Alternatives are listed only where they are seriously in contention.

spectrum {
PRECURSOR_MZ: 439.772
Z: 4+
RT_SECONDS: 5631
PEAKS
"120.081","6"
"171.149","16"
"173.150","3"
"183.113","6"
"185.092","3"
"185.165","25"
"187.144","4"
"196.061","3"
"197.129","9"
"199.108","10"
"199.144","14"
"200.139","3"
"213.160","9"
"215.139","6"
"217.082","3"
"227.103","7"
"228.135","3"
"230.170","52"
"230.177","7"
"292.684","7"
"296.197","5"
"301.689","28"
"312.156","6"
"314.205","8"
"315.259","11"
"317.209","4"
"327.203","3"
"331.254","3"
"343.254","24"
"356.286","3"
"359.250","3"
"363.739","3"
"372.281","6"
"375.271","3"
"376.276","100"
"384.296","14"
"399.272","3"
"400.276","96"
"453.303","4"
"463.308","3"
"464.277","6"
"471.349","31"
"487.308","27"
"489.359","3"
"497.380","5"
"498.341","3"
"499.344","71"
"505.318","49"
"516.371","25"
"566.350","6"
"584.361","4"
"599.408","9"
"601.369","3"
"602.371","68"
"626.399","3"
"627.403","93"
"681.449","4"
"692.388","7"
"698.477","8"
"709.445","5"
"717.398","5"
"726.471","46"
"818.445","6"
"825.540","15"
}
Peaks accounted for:
| m/z | ion |
|---|---|
| 376.28 | y1 |
| 400.28 | b2 |
| 627.40 | b4 |
| 499.34 | b3 |
| 602.37 | y3 |
| 230.17 | whole tag |
| 505.32 | y2 |
| 726.47 | b5 |
| 471.35 | a3 |
| 301.69 | y3++ |
| 487.31 | y2-H2O |
| 185.17 | int VI-CO |
| 343.25 | b1 |
| 171.15 | int VV-CO |
| 825.54 | b6 |
| 199.14 | int VV |
| 315.26 | a1 |
| 199.11 | int PE-CO |
| 213.16 | int VI |
| 197.13 | int IT-H2O |
| 599.41 | a4 |
| 314.21 | int VIT |
| 698.48 | a5 |
| 292.68 | y3-H2O++ |
| 227.10 | int PE |
| 215.14 | int IT |
| 372.28 | a2 |
| 818.45 | y5 |
| 717.40 | y4 |
| 296.20 | int VIT-H2O |
| 709.45 | b5-NH3 |
| 584.36 | y3-H2O |
| 187.14 | int IT-CO |
| 200.14 | int VQ-CO |
| 228.14 | int VQ |
| 359.25 | y1-NH3 |
| 217.08 | int TD |
| 327.20 | int VQV |
What it could be:
  (tmt)-LGVQVVITDPEK(tmt): 99%
Modifications: a TMT 6/10/11-plex tag on the N-terminus and a TMT 6/10/11-plex tag on K12 | Calculated mass: 1755.0548 Da | Matched intensity: 87% | Cleavages seen: 11 of 11 | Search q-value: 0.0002 | Protein: T-complex protein 1 subunit alpha (TCP1, P17987) | Protein positions: 248-259 | Precursor neutral mass: 1755.059 Da

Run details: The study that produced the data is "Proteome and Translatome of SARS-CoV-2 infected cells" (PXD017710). Origin (species): Homo sapiens. Conditions of this sample: run type: fraction series; material: cells; fraction: 5. The peptides come from proteins digested with trypsin. The spectra come from Q Exactive HF, and fragmentation was by HCD.